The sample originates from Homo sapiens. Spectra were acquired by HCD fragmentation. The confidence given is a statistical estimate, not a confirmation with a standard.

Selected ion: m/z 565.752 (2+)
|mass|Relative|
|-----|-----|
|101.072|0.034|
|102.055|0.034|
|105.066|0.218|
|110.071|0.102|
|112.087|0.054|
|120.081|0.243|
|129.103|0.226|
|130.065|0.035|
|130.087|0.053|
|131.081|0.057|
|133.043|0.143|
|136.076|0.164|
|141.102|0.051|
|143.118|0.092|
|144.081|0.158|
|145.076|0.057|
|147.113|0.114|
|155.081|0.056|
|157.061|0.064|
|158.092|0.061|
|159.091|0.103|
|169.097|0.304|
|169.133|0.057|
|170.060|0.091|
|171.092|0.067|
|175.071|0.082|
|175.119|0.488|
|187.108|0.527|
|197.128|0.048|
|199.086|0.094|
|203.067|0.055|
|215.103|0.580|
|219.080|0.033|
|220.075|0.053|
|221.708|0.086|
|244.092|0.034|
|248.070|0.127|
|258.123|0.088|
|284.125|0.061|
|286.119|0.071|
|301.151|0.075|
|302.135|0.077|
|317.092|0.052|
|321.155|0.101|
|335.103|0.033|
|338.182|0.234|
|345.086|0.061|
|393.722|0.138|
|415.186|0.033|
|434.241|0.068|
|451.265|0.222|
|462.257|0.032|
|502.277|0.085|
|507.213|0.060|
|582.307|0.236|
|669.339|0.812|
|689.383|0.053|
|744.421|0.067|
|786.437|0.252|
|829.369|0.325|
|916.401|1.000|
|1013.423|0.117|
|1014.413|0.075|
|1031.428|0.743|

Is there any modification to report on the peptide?
Yes. Modification(s): carbamidomethylation on C4.

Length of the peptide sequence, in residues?
It contains 9 residues.

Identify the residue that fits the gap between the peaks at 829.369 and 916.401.
A difference of 87.032 is observed; it matches serine (S), residue mass 87.032.

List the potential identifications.
VDSC[+57.0215]SMLYR [high]

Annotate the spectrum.
112.087 -> imm(R-NH3), 133.043 -> imm(C(cam)), 136.076 -> imm(Y), 158.092 -> y1-NH3, 175.071 -> internal DS-CO, 175.119 -> y1, 187.108 -> a2, 203.067 -> internal DS, 215.103 -> b2, 219.080 -> internal SM, 220.075 -> internal SC[+57.0215]-CO, 248.070 -> internal SC[+57.0215], 284.125 -> b3-H2O, 302.135 -> b3, 317.092 -> internal SC[+57.0215]S-H2O, 321.155 -> y2-NH3, 335.103 -> internal SC[+57.0215]S, 338.182 -> y2, 415.186 -> y6 2+, 434.241 -> y3-NH3, 451.265 -> y3, 507.213 -> y8-H2O 2+, 582.307 -> y4, 669.339 -> y5, 829.369 -> y6, 916.401 -> y7, 1013.423 -> y8-H2O, 1031.428 -> y8

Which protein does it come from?
Tetratricopeptide repeat protein 38 (TTC38, Q5R3I4), residues 293 to 301.

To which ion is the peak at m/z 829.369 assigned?
The ion at m/z 829.369 is y6, corresponding to the last 6 residues (CSMLYR), charge 1+.